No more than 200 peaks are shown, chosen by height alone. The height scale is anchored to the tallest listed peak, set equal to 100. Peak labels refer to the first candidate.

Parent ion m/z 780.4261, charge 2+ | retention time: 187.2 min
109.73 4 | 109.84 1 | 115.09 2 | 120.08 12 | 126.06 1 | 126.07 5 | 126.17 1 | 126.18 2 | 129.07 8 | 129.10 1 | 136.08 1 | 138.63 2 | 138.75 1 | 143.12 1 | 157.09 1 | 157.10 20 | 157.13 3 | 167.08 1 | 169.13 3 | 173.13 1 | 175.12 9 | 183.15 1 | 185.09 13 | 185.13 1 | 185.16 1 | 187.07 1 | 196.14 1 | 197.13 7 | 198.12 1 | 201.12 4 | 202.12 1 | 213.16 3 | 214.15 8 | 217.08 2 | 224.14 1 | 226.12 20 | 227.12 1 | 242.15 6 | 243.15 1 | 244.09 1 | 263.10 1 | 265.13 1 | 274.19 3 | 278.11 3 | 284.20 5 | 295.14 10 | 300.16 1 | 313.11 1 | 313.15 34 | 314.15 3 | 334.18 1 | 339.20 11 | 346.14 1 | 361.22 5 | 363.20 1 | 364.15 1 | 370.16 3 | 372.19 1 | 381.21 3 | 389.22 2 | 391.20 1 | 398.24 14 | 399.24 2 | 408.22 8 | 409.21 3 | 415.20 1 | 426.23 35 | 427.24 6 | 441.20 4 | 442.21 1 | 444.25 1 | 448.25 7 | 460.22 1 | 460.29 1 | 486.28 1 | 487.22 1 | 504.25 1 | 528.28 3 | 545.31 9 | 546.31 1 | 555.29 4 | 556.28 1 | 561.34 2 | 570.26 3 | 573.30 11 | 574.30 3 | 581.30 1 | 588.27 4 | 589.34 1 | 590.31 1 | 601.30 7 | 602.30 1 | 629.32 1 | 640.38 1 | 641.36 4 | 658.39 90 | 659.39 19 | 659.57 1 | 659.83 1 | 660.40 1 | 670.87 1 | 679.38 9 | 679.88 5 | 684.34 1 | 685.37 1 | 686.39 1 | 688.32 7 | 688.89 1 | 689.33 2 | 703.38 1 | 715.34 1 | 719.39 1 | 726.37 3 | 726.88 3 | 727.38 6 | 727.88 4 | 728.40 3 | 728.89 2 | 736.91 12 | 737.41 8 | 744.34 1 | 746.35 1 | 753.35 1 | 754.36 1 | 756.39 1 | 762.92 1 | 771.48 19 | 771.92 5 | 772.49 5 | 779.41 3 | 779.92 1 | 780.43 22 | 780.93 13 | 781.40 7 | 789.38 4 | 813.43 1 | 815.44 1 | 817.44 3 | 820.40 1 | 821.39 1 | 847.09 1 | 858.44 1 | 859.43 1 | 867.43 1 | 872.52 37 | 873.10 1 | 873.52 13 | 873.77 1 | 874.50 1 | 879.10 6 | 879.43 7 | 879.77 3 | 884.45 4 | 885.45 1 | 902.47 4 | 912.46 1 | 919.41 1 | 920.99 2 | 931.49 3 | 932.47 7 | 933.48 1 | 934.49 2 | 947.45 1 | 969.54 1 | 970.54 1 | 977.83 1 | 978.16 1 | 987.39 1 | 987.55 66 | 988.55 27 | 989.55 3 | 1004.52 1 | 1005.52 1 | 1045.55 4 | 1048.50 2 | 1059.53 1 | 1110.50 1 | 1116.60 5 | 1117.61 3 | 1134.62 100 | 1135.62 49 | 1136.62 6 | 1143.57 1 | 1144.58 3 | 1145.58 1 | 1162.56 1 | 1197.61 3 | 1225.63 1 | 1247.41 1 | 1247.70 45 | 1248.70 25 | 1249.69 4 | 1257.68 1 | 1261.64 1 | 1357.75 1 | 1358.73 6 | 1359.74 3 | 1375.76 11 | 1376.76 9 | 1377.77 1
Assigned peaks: y1 = 175.12, y2 = 274.19, y3 = 361.22, y4 = 448.25, y5 = 561.34, y6 = 658.39, y7 = 771.48, y8 = 872.52, y9 = 987.55, y10 = 1134.62, y11 = 1247.70, y12 = 1375.76, y13^2 = 736.91, b2 = 185.09, b3 = 313.15, b4 = 426.23, b5 = 573.30, b6 = 688.32, b7 = 789.38, b8 = 902.47, y6-H2O = 640.38, y6-NH3 = 641.36, y9-H2O = 969.54, y10-H2O = 1116.60, y12-H2O = 1357.75, y12-NH3 = 1358.73, y12-H2O^2 = 679.38, y13-NH3^2 = 728.40, b2-H2O = 167.08, b3-H2O = 295.14, b4-H2O = 408.22, b4-NH3 = 409.21, b5-H2O = 555.29, b5-NH3 = 556.28, b8-H2O = 884.45, a2 = 157.10, a4 = 398.24, a5 = 545.31, p^2 = 780.43, int. LS-CO = 173.13, int. PQ-CO = 198.12, int. LS = 201.12, int. QL-CO = 214.15, int. DT = 217.08, int. PQ = 226.12, int. QL = 242.15, int. FD = 263.10, int. PQL = 339.20, int. FDT = 364.15, int. QLF = 389.22, int. PQLF = 486.28, int. QLFD = 504.25, int. PQLFD = 601.30, Imm-F = 120.08, int. PQ 13C = 227.12, b3 13C = 314.15, a4 13C = 399.24, b4 13C = 427.24, a5 13C = 546.31, b5 13C = 574.30, int. PQLFD 13C = 602.30, y6 13C = 659.39, y6 13C2 = 660.40, y12-H2O^2 13C = 679.88, b6 13C = 689.33, y13^2 13C = 737.41, y7 13C = 772.49, p^2 13C = 780.93, y8 13C = 873.52, y9-H2O 13C = 970.54, y9 13C = 988.55, y9 13C2 = 989.55, y10-H2O 13C = 1117.61, y10 13C = 1135.62, y10 13C2 = 1136.62, y11 13C = 1248.70, y12-NH3 13C = 1359.74, y12 13C = 1376.76, y12 13C2 = 1377.77
Suggested sequence: SPQLFDTLPLSSVR
Probability: 99%
Calculated mass: 1558.8355 Da
Mass error: +1.4 ppm
Share of listed intensity explained: 80%
Bond coverage: 13 of 13
Measured neutral mass: 1558.838 Da

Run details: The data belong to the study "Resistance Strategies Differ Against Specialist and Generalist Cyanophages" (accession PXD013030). The sample: organism: Synechococcus; treatment: cyanophage infection. The protease here was trypsin. Peptides were fragmented with HCD and the spectra were recorded on Q Exactive.